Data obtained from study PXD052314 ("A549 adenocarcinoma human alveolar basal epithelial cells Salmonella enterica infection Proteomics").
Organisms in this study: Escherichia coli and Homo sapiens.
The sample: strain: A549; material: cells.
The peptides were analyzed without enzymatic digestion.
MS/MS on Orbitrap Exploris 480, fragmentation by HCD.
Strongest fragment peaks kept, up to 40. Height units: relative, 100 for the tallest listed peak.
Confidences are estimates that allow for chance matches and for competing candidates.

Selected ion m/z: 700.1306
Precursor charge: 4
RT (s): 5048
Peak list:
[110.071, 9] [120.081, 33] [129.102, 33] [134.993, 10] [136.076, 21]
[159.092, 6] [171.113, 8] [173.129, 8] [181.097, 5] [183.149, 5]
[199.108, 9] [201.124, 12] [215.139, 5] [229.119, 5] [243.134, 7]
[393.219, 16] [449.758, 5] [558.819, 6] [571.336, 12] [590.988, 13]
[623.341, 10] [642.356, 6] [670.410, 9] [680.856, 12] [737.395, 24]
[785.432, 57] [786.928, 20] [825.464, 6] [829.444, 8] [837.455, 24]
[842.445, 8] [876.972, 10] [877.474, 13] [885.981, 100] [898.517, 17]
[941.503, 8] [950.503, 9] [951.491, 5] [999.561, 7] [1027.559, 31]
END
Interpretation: PRAVFVDLEPTVIDEIRNGPYRQL
Assignment confidence: 90%
PTMs: none | Error: +0.4 ppm | Share of listed intensity explained: 83% | Protein match: Tubulin alpha-4A chain (TUBA4A, P68366) | Position in protein: 63-86 | Observed mass: 2796.493 Da | Stretches of unproven order: P1-F5, I16-L24
Interpreted peaks: Imm-F at 120.081, Imm-Y at 136.076, int(AV) at 171.113, int(TV-CO) at 173.129, int(PT-H2O) at 181.097, int(PT) at 199.108, int(TV) at 201.124, int(DL) at 229.119, y2-NH3+ at 243.134, b7++ at 393.219, b8++ at 449.758, y9++ at 558.819, b5+ at 571.336, y15+++ at 590.988, y10++ at 623.341, b6+ at 670.410, y11++ at 680.856, y12++ at 737.395, b7+ at 785.432, y13++ at 786.928, y14++ at 837.455, y15-H2O++ at 876.972, y15-NH3++ at 877.474, y15++ at 885.981, b8+ at 898.517, y16-H2O++ at 941.503, y16++ at 950.503, a9+ at 999.561, b9+ at 1027.559